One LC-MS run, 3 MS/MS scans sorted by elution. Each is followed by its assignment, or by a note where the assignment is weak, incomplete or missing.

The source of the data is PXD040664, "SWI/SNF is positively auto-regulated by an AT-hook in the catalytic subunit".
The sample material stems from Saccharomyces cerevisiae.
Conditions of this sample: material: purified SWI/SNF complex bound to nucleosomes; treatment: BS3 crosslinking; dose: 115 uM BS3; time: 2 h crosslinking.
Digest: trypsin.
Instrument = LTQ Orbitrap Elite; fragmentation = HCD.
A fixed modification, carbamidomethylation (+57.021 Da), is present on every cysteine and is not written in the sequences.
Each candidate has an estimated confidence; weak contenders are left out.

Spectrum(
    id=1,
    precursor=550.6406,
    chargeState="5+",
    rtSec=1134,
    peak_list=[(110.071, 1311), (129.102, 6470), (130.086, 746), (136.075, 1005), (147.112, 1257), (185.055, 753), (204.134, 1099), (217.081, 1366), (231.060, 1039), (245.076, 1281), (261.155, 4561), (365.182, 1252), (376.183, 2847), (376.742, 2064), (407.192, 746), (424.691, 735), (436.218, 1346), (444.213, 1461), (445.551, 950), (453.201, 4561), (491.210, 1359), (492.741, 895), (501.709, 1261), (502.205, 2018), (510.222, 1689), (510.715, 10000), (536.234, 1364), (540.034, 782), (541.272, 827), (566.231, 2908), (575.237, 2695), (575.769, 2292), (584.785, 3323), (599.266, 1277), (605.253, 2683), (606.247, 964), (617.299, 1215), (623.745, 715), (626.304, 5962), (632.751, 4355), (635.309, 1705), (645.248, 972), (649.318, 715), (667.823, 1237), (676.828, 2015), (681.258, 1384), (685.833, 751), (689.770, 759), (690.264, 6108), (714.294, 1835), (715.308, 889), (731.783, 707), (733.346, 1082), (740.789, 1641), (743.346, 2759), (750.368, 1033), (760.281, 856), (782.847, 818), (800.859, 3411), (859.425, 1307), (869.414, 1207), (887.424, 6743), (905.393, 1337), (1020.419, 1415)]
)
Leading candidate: KYDEITHPPSTTDDEN(deam)GDKNDN(deam)GGK
Assignment confidence: 0.99
Formula: C112H169N31O50
Protein: SWI/SNF complex subunit SWI3 (SWI3, P32591)
Position in protein: 463-487
Ions assigned: 510.715 [y10 2+] | 887.424 [b7] | 129.102 [y1-H2O] | 690.264 [y13 2+] | 626.304 [b11-H2O 2+] | 261.155 [y3] | 453.201 [y9 2+] | 632.751 [y12 2+] | 800.859 [b14 2+] | 584.785 [b10 2+] | 566.231 [y11-H2O 2+] | 376.183 [y4] | 743.346 [b13 2+] | 575.237 [y11 2+] | 605.253 [y6] | 502.205 [y10-NH3 2+] | 676.828 [b12-H2O 2+] | 635.309 [b11 2+] | 740.789 [y14 2+] | 444.213 [b7 2+] | 1020.419 [y10] | 681.258 [y13-H2O 2+] | 217.081 [int. TD] | 536.234 [b4] | 491.210 [y5] | 905.393 [y9] | 110.071 [immonium H] | 859.425 [a7] | 245.076 [int. DE] | 599.266 [int. PPSTTD] | 501.709 [y10-H2O 2+] | 147.112 [y1] | 869.414 [b7-H2O] | 204.134 [y2] | 733.346 [y7] | 231.060 [int. DD] | 750.368 [b6] | 136.075 [immonium Y] | 492.741 [b8 2+] | 541.272 [b9 2+] | 685.833 [b12 2+] | 130.086 [y1-NH3] | 407.192 [b3] | 424.691 [y8 2+] | 623.745 [y12-H2O 2+] | 649.318 [b5] | 731.783 [y14-H2O 2+]

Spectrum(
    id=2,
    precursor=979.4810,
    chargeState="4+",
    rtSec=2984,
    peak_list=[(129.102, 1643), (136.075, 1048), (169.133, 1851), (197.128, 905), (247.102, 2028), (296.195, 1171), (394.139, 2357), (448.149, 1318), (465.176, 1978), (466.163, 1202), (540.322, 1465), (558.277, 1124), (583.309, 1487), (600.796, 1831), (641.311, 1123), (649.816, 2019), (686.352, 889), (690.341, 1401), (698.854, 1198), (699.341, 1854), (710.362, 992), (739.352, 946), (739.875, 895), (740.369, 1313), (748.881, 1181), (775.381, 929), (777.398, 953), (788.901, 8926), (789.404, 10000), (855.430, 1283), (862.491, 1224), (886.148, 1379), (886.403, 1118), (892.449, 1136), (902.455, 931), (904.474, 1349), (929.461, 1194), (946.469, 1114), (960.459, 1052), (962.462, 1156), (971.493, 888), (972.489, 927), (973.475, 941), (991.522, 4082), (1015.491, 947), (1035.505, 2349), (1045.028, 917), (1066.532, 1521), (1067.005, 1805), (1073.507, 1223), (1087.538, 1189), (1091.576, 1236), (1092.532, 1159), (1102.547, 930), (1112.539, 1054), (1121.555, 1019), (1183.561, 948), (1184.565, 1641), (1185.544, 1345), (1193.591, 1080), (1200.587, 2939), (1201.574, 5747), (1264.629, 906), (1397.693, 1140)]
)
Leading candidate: LDTEVKN(deam)TNANPVVATDPVAAKPDNLANFSNEVAM(ox)NN
Assignment confidence: 0.60
Alternative assignments: LDTEVKNTN(deam)ANPVVATDPVAAKPDNLANFSNEVAM(ox)NN 0.15; LDTEVKNTNAN(deam)PVVATDPVAAKPDNLANFSNEVAM(ox)NN 0.10
Ions assigned, taking the likeliest candidate: 1201.574 [b11] | 394.139 [y3] | 247.102 [y2] | 649.816 [b12 2+] | 465.176 [y4] | 699.341 [b13 2+] | 1184.565 [b11-NH3] | 583.309 [int. PVVATD] | 690.341 [b13-H2O 2+] | 448.149 [y4-NH3] | 740.369 [b14-NH3 2+] | 1087.538 [b10] | 748.881 [b14 2+] | 296.195 [int. PVV] | 1397.693 [b13] | 892.449 [b17 2+] | 558.277 [b5] | 641.311 [b12-NH3 2+] | 1183.561 [b11-H2O] | 902.455 [b8] | 775.381 [b15-H2O 2+] | 739.875 [b14-H2O 2+]

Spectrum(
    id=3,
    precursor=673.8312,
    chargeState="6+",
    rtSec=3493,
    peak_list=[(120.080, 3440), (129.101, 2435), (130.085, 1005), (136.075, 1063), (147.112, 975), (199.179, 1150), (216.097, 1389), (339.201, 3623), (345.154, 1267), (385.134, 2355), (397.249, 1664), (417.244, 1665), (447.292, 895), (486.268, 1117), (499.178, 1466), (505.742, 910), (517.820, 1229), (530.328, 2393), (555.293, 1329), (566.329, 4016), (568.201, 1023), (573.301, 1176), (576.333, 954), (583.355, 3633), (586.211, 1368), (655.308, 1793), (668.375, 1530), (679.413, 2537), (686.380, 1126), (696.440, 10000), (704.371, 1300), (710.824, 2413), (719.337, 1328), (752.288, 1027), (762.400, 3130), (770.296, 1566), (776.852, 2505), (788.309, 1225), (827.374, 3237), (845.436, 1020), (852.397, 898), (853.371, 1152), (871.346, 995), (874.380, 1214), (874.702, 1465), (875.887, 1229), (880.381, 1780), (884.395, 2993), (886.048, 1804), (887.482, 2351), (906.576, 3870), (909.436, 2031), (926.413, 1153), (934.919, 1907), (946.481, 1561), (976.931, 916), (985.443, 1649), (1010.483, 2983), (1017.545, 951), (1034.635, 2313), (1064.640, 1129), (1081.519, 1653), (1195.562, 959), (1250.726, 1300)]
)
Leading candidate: KLNLNLPLQFSLPN(deam)GDNSTTTNTDQNNATM(ox)GEETAKK selected as M+1
Assignment confidence: 0.65
Alternative assignments: KLNLNLPLQFSLPNGDNSTTTNTDQNNATM(ox)GEETAKK selected as M+2 0.15; KLNLNLPLQFSLPNGDN(deam)STTTNTDQNNATM(ox)GEETAKK selected as M+1 0.10
Protein: Transcription regulatory protein SNF12 (SNF12, P53628)
Position in protein: 218-254
Ions assigned, taking the likeliest candidate: 696.440 [b6] | 566.329 [b5-NH3] | 906.576 [b8] | 583.355 [b5] | 339.201 [b3-NH3] | 120.080 [immonium F] | 827.374 [y15 2+] | 762.400 [y7] | 884.395 [y16 2+] | 1010.483 [y9] | 679.413 [b6-NH3] | 776.852 [y14 2+] | 129.101 [y1-H2O] | 710.824 [y13-NH3 2+] | 385.134 [int. PN(deam)GD] | 1034.635 [b9] | 909.436 [y8] | 934.919 [y17 2+] | 886.048 [y25 3+] | 655.308 [y12 2+] | 397.249 [b7 2+] | 1081.519 [y10] | 985.443 [y18 2+] | 946.481 [y9-CH4SO] | 499.178 [int. PN(deam)GDN] | 216.097 [int. TN] | 586.211 [int. PN(deam)GDNS] | 719.337 [y13 2+] | 1250.726 [b11-H2O] | 517.820 [b9 2+] | 875.887 [y16-NH3 2+] | 573.301 [int. PLQFS] | 926.413 [y17-NH3 2+] | 486.268 [int. PLQF] | 845.436 [y8-CH4SO] | 130.085 [y1-NH3] | 147.112 [y1] | 1195.562 [y11] | 576.333 [y5] | 976.931 [y18-NH3 2+] | 505.742 [y9 2+] | 852.397 [y16-CH4SO 2+] | 447.292 [y4]